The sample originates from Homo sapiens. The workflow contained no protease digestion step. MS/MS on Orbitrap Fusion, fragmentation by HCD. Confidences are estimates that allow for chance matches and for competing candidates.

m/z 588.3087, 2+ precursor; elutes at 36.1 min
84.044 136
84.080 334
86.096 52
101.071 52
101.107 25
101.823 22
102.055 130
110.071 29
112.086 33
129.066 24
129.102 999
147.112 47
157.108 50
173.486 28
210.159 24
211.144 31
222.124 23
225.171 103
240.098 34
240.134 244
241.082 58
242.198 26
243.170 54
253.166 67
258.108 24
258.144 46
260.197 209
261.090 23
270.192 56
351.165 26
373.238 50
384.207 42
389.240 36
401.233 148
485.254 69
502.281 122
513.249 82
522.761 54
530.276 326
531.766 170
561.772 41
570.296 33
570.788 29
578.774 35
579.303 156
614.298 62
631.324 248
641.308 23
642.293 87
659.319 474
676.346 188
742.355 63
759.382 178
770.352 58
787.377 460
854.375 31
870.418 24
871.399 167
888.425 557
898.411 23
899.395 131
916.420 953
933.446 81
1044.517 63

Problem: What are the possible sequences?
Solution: RLMEEQEKL (99%)

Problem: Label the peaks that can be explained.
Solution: b7 916.420, a7 888.425, b5 659.319, b6 787.377, immonium K-NH3 84.080, b4 530.276, a5 631.324, EK-H2O internal 240.134, y2 260.197, a6 759.382, precursor-H2O²⁺ 579.303, b3 401.233, immonium E-H2O 84.044, b7-NH3 899.395, immonium E 102.055, a4 502.281, b5-NH3 642.293, b4-NH3 513.249, b2-NH3 253.166, b8 1044.517, b6-NH3 770.352, b2 270.192, y2-NH3 243.170, b8²⁺ 522.761, immonium Q 101.071, immonium L/I 86.096, a3 373.238, EK internal 258.144, b3-NH3 384.207, y3 389.240, EQ-H2O internal 240.098, immonium R-NH3 112.086, a2 242.198, immonium K 101.107, EQ internal 258.108, b5-H2O 641.308, ME internal 261.090, b7-H2O 898.411

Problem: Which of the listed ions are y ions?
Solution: y2 and y3.

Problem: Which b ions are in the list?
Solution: b2, b3, b4, b5, b6, b7 and b8.